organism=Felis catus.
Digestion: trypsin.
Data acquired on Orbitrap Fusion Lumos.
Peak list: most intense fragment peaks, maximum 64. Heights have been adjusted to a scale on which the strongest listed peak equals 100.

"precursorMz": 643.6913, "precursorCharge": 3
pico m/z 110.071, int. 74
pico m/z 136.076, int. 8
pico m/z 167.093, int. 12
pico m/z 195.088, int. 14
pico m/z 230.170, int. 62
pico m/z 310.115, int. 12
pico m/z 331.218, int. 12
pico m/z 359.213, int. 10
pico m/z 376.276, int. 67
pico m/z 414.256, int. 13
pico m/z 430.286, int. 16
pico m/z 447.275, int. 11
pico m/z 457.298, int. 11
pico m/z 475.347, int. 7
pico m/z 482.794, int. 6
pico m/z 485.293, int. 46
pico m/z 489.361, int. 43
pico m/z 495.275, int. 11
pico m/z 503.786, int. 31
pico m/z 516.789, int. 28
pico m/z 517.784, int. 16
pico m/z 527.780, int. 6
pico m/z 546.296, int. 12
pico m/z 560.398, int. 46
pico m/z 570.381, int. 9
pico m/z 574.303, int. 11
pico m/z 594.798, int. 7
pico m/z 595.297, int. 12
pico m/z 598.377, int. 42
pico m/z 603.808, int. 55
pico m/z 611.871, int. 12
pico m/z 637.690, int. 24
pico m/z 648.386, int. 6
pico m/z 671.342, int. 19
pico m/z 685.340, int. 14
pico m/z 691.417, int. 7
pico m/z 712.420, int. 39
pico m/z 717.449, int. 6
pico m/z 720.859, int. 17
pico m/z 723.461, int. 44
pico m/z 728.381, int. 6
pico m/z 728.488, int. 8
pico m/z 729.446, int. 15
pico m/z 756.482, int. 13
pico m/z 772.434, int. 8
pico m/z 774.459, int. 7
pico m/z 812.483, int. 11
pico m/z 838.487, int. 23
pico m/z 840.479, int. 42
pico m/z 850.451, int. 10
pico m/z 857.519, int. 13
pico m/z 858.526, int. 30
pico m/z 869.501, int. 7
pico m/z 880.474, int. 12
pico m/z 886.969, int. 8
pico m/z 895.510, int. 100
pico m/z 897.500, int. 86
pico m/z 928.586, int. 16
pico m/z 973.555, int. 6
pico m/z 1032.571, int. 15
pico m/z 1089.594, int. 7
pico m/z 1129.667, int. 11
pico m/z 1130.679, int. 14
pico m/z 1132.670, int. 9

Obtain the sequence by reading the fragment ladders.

Since the precursor at m/z 643.6913 has charge 3+, its neutral mass is 1928.052 Da.

Start at 19.018 (water plus a proton) and follow the y series from the C-terminus:
y1 376.276: +357.258 = K(+229.16)
y2 489.361: +113.085 = L/I
y3 560.398: +71.037 = A
y4 723.461: +163.063 = Y
y5 838.487: +115.026 = D
y6 895.510: +57.023 = G
y7 1032.571: +137.061 = H
y8 1089.594: +57.023 = G
Delta (MH+ - last y): 839.47 = a stretch that the mass alone does not identify

b series | from N-terminus | start H+ (1.007):
b2 414.256: +413.249 = a gap, perhaps P + S, after taking off the terminal +229.16
b3 485.293: +71.037 = A
b4 598.377: +113.084 = L/I
b5 712.420: +114.043 = N
b6 840.479: +128.059 = Q
b7 897.500: +57.021 = G

That gives (413.249 Da)ALNQGHGDYALK(+229.16); these steps do not settle the rest. L stands for leucine or isoleucine, which have the same mass.

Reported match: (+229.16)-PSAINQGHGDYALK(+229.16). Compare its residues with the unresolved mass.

(+229.16)-PS weighs 413.248, for the gap of 413.249.
Whole peptide: calculated 1928.052 Da, measured 1928.052.

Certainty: secure
Fragment ions: 110.071 = imm(H); 136.076 = imm(Y); 167.093 = int GH-CO; 195.088 = int GH; 230.170 = whole tag; 310.115 = int HGD; 376.276 = y1; 414.256 = b2; 457.298 = a3; 485.293 = b3; 489.361 = y2; 516.789 = y7++; 517.784 = b8++; 546.296 = b9++; 560.398 = y3; 570.381 = a4; 594.798 = b10-H2O++; 595.297 = b10-NH3++; 598.377 = b4; 603.808 = b10++; 637.690 = precursor-H2O+++; 685.340 = b11++; 712.420 = b5; 720.859 = b12++; 723.461 = y4; 812.483 = a6; 838.487 = y5; 840.479 = b6; 869.501 = a7; 880.474 = b7-NH3; 895.510 = y6; 897.500 = b7; 1032.571 = y7; 1089.594 = y8